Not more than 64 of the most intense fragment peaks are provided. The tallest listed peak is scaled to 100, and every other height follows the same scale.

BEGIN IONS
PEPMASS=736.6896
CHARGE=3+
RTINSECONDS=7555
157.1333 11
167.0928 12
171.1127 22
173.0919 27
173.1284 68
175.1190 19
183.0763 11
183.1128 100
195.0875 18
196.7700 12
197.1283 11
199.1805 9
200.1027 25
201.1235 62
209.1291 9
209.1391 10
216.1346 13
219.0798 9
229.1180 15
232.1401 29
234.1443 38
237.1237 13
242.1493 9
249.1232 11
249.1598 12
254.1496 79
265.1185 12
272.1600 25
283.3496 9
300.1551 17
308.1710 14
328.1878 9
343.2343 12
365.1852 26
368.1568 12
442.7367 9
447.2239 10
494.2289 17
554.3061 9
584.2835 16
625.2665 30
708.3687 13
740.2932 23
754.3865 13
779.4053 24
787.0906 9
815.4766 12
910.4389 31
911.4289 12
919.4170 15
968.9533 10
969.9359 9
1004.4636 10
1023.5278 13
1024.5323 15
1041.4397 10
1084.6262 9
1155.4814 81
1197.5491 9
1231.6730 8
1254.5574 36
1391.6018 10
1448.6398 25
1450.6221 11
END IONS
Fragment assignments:
int(GH-28)	167.0928
int(AV)	171.1127
int(TA)	173.0919
a2	173.1284
b2-18	183.1128
int(GH)	195.0875
b2	201.1235
y2-18	216.1346
int(MS)	219.0798
int(VE)	229.1180
y2	234.1443
b3-18	254.1496
b3	272.1600
int(AVE)	300.1551
int(LGH)	308.1710
y3	365.1852
int(AVEF)	447.2239
y4	494.2289
y5	625.2665
y6	740.2932
y17^2	919.4170
y18^2	968.9533
y19^2	1004.4636
y9	1041.4397
y11	1155.4814
y12	1254.5574
y13	1391.6018
y14	1448.6398
First choice: VTAVEFLGHVGGMGIDMEMSK 0.99
Modifications: none; Formula: C95H154N24O30S3; Calculated monoisotopic mass: 2207.0425 Da; Precursor mass error: +2.0 ppm; Bond coverage: 13 of 20; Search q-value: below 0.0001; Protein match: Dihydrolipoyl dehydrogenase (dldh, A0A8P4GCD7); Location: 238-258

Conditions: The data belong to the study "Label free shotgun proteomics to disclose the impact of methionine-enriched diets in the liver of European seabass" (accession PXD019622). Taxonomy: Dicentrarchus labrax. Conditions of this sample: material: liver; time: 85 days of feeding. Proteolysis: trypsin. Instrument: Q Exactive.